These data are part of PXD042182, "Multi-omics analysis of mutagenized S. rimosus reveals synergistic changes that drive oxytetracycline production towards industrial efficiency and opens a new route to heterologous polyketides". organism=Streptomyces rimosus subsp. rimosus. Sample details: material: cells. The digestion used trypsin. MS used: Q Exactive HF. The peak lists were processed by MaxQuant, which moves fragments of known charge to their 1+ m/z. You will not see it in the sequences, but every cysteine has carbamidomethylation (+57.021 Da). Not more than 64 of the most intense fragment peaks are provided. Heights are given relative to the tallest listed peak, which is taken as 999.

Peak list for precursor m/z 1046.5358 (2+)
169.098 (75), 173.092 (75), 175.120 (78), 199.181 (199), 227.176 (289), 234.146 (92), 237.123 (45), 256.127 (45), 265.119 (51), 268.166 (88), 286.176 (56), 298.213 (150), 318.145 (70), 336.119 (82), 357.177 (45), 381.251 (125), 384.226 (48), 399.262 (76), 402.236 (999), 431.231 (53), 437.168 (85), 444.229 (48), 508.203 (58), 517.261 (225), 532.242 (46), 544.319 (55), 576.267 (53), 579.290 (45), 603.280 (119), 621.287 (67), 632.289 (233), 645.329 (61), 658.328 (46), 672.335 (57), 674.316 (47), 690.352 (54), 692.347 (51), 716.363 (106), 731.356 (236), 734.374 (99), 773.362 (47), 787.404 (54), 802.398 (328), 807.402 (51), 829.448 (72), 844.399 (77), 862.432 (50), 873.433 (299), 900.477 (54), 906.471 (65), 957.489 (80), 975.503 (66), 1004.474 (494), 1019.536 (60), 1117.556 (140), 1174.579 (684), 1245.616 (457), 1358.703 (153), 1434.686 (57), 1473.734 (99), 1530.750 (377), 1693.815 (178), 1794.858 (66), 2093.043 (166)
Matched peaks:
m/z 234.146: y2 +SK
m/z 402.236: y4 +PA
m/z 517.261: y5 +D
m/z 632.289: y6 +D
m/z 731.356: y7 +V
m/z 802.398: y8 +A
m/z 873.433: y9 +A
m/z 1004.474: y10 +M
m/z 1117.556: y11 +I
m/z 1174.579: y12 +G
m/z 1245.616: y13 +A
m/z 1358.703: y14 +L
m/z 1473.734: y15 +D
m/z 1530.750: y16 +G
m/z 1693.815: y17 +Y
m/z 1794.858: y18 +T
m/z 227.176: b2 +LL
m/z 298.213: b3 +A
m/z 399.262: b4 +T
m/z 734.374: b7 +YGD
m/z 384.226: y4-H2O
m/z 381.251: b4-H2O
m/z 544.319: b5-H2O
m/z 716.363: b7-H2O
m/z 829.448: b8-H2O
m/z 900.477: b9-H2O
m/z 199.181: a2
m/z 169.098: PA internal
m/z 173.092: AT internal
m/z 237.123: TY-CO internal
m/z 265.119: TY internal
m/z 268.166: LAT-H2O internal
m/z 286.176: LAT internal
m/z 336.119: YGD internal
m/z 357.177: GDLA internal
m/z 437.168: TYGD internal
Possible sequences:
- LLATYGDLAGIMAAVDDPASK 0.99
Chemical formula: C92H150N22O31S
Theoretical neutral mass: 2091.0558 Da
Error: +0.6 ppm
Bonds covered: 17 of 20
From protein: 5'-3' exonuclease (ypcP, A0ABY3ZAI6)
Taxon: Streptomyces rimosus
Precursor neutral mass: 2091.057 Da